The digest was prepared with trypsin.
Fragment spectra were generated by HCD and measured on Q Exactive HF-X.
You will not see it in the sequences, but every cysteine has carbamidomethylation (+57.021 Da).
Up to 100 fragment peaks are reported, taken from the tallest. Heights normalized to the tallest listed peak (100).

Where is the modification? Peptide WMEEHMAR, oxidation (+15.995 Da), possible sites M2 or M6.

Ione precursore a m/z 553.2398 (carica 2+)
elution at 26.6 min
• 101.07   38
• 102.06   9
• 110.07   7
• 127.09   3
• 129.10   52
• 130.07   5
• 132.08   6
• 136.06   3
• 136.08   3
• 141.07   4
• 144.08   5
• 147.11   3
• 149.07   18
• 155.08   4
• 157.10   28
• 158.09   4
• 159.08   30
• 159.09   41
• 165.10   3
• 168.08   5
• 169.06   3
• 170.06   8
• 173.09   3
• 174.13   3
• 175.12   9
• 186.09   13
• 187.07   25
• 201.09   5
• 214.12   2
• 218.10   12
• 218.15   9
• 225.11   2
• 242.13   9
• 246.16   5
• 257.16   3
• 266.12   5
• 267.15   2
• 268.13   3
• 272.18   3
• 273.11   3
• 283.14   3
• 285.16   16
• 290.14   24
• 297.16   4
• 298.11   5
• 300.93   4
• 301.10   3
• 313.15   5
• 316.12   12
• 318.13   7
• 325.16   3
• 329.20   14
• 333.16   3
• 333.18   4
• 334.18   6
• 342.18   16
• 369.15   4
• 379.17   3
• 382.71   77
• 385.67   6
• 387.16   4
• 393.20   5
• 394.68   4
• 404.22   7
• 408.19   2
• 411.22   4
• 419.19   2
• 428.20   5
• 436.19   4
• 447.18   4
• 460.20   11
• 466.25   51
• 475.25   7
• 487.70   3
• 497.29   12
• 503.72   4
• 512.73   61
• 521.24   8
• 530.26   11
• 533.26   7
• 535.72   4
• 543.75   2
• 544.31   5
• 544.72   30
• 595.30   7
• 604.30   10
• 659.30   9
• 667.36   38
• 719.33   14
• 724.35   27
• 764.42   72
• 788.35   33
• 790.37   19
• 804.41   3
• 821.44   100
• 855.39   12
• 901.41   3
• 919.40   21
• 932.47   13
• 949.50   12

Modified at M6: WMEEHM(ox)AR. Ion evidence (y4 at 530.26, y5 at 659.30 and y6 at 788.35) fits M6, not M2.

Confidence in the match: 0.99
Ion assignments: 175.12 [y1] | 246.16 [y2] | 393.20 [y3] | 530.26 [y4] | 659.30 [y5] | 788.35 [y6] | 394.68 [y6²⁺] | 919.40 [y7] | 460.20 [y7²⁺] | 318.13 [b2] | 447.18 [b3] | 158.09 [y1-NH3] | 329.20 [y3-CH4SO] | 595.30 [y5-CH4SO] | 724.35 [y6-CH4SO] | 385.67 [y6-H2O²⁺] | 855.39 [y7-CH4SO] | 428.20 [y7-CH4SO²⁺] | 290.14 [a2] | 521.24 [p-CH4SO²⁺] | 544.72 [p-NH3²⁺] | 102.06 [imm(E)] | 110.07 [imm(H)] | 159.09 [imm(W)]